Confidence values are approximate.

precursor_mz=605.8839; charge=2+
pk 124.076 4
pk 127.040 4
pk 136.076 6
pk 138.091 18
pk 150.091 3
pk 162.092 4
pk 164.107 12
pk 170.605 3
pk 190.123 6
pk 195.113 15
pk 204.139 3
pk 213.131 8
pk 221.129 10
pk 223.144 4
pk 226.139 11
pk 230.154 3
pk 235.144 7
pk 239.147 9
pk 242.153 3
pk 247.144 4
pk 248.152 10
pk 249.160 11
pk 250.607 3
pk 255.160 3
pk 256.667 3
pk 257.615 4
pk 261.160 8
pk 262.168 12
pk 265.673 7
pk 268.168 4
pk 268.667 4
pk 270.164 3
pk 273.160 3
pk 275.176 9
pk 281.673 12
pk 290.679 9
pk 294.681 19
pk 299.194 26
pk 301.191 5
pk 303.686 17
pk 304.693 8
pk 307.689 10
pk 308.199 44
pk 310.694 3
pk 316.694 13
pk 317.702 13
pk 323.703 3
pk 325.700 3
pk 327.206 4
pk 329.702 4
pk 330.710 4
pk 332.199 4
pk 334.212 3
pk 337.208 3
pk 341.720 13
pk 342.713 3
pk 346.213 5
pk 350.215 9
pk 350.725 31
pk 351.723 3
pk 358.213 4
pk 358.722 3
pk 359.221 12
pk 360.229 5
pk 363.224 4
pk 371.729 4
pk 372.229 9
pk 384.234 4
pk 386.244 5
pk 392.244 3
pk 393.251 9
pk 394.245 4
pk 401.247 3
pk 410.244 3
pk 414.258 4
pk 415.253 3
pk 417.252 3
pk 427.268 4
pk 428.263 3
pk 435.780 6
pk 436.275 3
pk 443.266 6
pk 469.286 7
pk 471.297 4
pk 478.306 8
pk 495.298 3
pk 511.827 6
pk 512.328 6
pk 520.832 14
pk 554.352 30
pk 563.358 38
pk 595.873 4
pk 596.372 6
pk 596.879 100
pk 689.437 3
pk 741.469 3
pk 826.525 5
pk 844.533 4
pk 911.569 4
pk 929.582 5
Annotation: no assignments
Peptide call: unidentified

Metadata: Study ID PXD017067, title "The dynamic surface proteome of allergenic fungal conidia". Recorded for this sample: organism: Alternaria alternata; material: resting conidia. The proteins had been digested by trypsin. The instrument used was Q Exactive.